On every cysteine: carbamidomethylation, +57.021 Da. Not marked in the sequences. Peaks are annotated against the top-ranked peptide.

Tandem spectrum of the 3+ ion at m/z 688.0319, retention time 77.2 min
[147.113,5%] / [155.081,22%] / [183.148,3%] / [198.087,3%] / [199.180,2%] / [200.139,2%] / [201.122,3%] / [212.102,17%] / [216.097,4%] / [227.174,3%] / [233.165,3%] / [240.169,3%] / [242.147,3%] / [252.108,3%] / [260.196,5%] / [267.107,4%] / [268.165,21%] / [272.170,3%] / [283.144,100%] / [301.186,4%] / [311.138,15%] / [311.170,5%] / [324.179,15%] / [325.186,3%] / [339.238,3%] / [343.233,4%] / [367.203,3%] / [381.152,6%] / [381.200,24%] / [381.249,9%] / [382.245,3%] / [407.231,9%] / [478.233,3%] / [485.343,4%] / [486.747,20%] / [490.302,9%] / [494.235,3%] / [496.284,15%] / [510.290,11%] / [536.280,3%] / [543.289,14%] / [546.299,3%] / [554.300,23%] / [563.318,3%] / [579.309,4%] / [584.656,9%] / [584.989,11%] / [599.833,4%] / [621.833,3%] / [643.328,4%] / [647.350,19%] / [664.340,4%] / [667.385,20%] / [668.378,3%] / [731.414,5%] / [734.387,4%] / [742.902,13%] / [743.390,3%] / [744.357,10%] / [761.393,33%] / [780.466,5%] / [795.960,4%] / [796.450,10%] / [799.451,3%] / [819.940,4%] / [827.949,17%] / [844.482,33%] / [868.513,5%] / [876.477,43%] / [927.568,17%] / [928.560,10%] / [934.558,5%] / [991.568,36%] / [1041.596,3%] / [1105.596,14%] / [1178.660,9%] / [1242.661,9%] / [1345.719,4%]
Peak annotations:
m/z 147.113: y1 +K
m/z 260.196: y2 +L
m/z 407.231: y3 +M(+15.99)
m/z 554.300: y4 +F
m/z 667.385: y5 +L
m/z 780.466: y6 +L
m/z 991.568: y8 +PN
m/z 496.284: y8++
m/z 1105.596: y9 +N
m/z 1242.661: y10 +H
m/z 621.833: y10++
m/z 742.902: y12++ +LE
m/z 827.949: y14++ +GL
m/z 876.477: y15++ +P
m/z 584.656: y15+++
m/z 311.138: b2 +FY
m/z 343.233: y3-CH4SO
m/z 490.302: y4-CH4SO
m/z 927.568: y8-CH4SO
m/z 1178.660: y10-CH4SO
m/z 734.387: y12-NH3++
m/z 844.482: y15-CH4SO++
m/z 283.144: a2
m/z 155.081: PG internal
m/z 199.180: LL-CO internal
m/z 212.102: NP internal
m/z 227.174: LL internal
m/z 252.108: HN internal
m/z 267.107: EH internal
m/z 268.165: PGL internal
m/z 325.186: PNL internal
m/z 381.152: EHN internal
m/z 381.249: PGLL internal
m/z 494.235: LEHN internal
m/z 510.290: PGLLE internal
m/z 647.350: PGLLEH internal
m/z 584.989: y15+++ isotope
Candidates:
* FYPGLLEHNPNLLFM(+15.99)LK: very strong, 99%
Modified residues: oxidation on M15
Molecular formula: C99H148N22O24S
Error: -0.9 ppm
Backbone bonds with an ion: 12 of 16
Protein match: Ran-binding protein 10 (Ranbp10, Q6VN19)
Position in protein: 317-333
Taxon: Mus musculus
Order not fixed by the main ion series: F1-Y2, G4-L5, L6-E7, P10-N11

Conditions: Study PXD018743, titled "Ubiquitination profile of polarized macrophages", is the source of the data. Organism: Mus musculus. The sample: material: macrophages; treatment: interleukin-4; extract: K-ε-GG ubiquitin remnant peptide enrichment. Proteins were digested with trypsin. Spectra were acquired by HCD fragmentation; the instrument was Q Exactive.